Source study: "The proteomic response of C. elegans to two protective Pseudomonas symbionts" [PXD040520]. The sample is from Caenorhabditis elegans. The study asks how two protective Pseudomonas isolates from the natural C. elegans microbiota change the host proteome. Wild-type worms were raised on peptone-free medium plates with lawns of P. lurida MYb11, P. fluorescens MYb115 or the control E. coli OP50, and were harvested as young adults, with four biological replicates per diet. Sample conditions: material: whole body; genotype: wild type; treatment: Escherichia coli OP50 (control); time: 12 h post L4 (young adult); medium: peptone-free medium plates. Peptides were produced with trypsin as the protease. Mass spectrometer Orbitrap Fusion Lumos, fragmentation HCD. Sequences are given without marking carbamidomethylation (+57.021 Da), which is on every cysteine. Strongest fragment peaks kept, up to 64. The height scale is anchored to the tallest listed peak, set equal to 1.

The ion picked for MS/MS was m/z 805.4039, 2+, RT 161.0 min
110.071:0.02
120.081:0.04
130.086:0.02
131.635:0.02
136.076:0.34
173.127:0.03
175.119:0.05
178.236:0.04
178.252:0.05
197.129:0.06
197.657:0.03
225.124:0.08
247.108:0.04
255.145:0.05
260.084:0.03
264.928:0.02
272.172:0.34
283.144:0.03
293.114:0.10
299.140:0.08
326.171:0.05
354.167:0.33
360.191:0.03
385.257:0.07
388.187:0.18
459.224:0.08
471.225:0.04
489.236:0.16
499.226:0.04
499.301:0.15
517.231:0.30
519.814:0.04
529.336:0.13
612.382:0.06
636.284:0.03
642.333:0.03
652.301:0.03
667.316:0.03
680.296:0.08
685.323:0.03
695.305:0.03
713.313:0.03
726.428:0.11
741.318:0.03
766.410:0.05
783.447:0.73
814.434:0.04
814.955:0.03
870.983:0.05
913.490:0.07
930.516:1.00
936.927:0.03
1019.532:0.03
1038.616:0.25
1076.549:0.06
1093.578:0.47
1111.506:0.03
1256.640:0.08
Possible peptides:
1. [Gln->pyro-Glu]-QLEYYFGNINLPR, probability 99%
Modified residues: cyclisation to pyroglutamate on the N-terminus
Molecular formula: C76H108N18O21
Monoisotopic mass: 1608.7936 Da
Precursor mass error: -0.2 ppm
Share of listed intensity explained: 75%
Backbone bonds with an ion: 11 of 12
Protein match: Lupus La protein (ssb-1, O01806)
Labelled peaks:
* 120.081 = immonium F
* 136.076 = immonium Y
* 175.119 = y1
* 197.129 = a2
* 225.124 = b2
* 255.145 = y2-17
* 272.172 = y2
* 293.114 = internal EY
* 326.171 = a3
* 354.167 = b3
* 385.257 = y3
* 489.236 = a4
* 499.226 = b4-18
* 499.301 = y4
* 517.231 = b4
* 612.382 = y5
* 652.301 = a5
* 680.296 = b5
* 726.428 = y6
* 783.447 = y7
* 913.490 = y8-17
* 930.516 = y8
* 1076.549 = y9-17
* 1093.578 = y9
* 1111.506 = b9
* 1256.640 = y10